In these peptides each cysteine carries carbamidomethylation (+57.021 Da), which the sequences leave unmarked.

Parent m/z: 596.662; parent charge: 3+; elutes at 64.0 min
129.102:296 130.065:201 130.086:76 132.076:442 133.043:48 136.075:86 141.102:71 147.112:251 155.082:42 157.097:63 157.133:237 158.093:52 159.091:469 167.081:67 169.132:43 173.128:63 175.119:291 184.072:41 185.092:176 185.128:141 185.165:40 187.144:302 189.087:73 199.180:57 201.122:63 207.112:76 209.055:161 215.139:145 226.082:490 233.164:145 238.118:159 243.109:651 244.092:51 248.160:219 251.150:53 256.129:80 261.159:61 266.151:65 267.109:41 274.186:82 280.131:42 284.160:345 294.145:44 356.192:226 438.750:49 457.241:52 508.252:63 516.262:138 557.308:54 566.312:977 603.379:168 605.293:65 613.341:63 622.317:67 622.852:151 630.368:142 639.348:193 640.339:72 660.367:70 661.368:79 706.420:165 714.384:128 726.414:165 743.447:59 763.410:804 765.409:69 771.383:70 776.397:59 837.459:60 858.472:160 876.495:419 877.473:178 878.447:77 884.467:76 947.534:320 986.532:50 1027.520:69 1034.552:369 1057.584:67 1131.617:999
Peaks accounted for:
147.112  y1+ +K
248.160  y2+ +T
603.379  y4+ +K(gg)L
763.410  y5+ +C
876.495  y6+ +I
438.750  y6++
947.534  y7+ +A
1034.552  y8+ +S
1131.617  y9+ +P
566.312  y9++
622.852  y10++ +L
837.459  y14++
243.109  b2+ +NQ
356.192  b3+ +L
457.241  b4+ +T
129.102  y1-H2O+
130.086  y1-NH3+
557.308  y9-H2O++
226.082  b2-NH3+
639.348  b6-H2O+
157.097  int PS-CO
157.133  int AI-CO
167.081  int PS-H2O
173.128  int SL-CO
185.092  int PS
185.128  int AI
187.144  int LT-CO
189.087  int TS
201.122  int SL
215.139  int LT
238.118  int PSA-H2O
256.129  int PSA
516.262  int ICK(gg)
771.383  int PSAICK(gg)
133.043  imm C(cam)
Proposed peptide: NQLTSLPSAICK(gg)LTK
Probability correct: 99%
Molecular formula: C76H134N22O25S
Theoretical neutral mass: 1786.9611 Da
Matched intensity: 64%
Bonds covered: 13 of 14
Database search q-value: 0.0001
Neutral mass: 1786.964 Da

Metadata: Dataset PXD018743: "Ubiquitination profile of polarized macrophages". Biological source: Mus musculus. Cleavage enzyme: trypsin. Fragmentation by HCD; spectra measured on Q Exactive.